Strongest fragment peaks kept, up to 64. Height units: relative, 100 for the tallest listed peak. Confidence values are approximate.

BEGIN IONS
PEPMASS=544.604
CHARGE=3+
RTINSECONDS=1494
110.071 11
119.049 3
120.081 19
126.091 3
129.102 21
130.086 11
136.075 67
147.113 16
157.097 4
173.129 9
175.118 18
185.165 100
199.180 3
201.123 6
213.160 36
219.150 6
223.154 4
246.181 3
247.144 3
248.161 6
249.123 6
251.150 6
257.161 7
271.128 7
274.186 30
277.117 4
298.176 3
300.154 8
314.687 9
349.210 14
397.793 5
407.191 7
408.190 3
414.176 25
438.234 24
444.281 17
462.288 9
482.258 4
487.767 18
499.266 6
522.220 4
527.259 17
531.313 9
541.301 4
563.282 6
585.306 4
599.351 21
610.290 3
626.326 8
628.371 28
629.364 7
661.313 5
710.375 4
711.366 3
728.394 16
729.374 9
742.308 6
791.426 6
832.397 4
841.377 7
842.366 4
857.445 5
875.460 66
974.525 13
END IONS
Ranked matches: {"YDKDYGVYPSPTVK": "near certain, 99%"}
PTMs: none | Calculated mass: 1630.7879 Da | Explained intensity: 27% | Backbone bonds with an ion: 9 of 13 | Measured neutral mass: 1630.790 Da | Residues whose order the peaks leave open: Y1-K3, Y5-G6, P11-T12
Ion assignments: 147.113 -> y1+, 246.181 -> y2+, 444.281 -> y4+, 531.313 -> y5+, 628.371 -> y6+, 314.687 -> y6++, 791.426 -> y7+, 407.191 -> b3+, 522.220 -> b4+, 742.308 -> b6+, 841.377 -> b7+, 129.102 -> y1-H2O+, 130.086 -> y1-NH3+, 298.176 -> internal PTV, 482.258 -> internal PSPTV, 136.075 -> imm Y

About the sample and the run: Digestion was done with trypsin. Fragmentation by HCD; spectra measured on Q Exactive.